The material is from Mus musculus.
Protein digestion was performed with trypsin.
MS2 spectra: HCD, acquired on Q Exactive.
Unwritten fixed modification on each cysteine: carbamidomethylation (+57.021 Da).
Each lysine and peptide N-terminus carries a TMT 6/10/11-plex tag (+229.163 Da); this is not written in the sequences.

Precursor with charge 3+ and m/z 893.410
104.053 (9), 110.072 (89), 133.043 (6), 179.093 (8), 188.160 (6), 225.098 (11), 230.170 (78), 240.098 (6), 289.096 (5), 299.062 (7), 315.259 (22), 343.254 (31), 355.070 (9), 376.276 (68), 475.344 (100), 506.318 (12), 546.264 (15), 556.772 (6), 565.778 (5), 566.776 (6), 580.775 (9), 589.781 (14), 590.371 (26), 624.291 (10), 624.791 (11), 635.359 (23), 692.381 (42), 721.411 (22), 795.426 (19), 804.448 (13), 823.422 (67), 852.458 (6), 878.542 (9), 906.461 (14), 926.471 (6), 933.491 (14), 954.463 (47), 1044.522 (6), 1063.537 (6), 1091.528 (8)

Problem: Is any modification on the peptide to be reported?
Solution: Yes, it has oxidation on M14.

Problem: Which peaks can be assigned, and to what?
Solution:
y1 +K: 376.276
y2 +V: 475.344
y3 +D: 590.371
y4 +M: 721.411
b1 +I: 343.254
b2 +Y: 506.318
b3 +E: 635.359
b4 +G: 692.381
b5 +M: 823.422
b6 +M: 954.463
b7 +H: 1091.528
b7++: 546.264
b8++ +S: 589.781
y5-CH4SO: 804.448
y6-CH4SO: 933.491
b8-H2O++: 580.775
b9-H2O++: 624.291
a1: 315.259
a5: 795.426
a6: 926.471
int(HS): 225.098
int(CQ): 289.096
imm M: 104.053
imm H: 110.072
imm C(cam): 133.043
tag ion: 230.170
b9-H2O++ 13C: 624.791

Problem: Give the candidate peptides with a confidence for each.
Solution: IYEGMMHSSCQQEM(ox)MDVK, 0.95

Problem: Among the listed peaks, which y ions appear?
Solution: y1, y2, y3 and y4.

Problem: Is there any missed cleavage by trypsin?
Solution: None were missed.

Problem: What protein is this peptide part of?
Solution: Acyl-protein thioesterase 1 (Lypla1, P97823), residues 202 to 219.

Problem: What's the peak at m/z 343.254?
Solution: The m/z 343.254 peak is b1, meaning the first residue (I), charge 1+.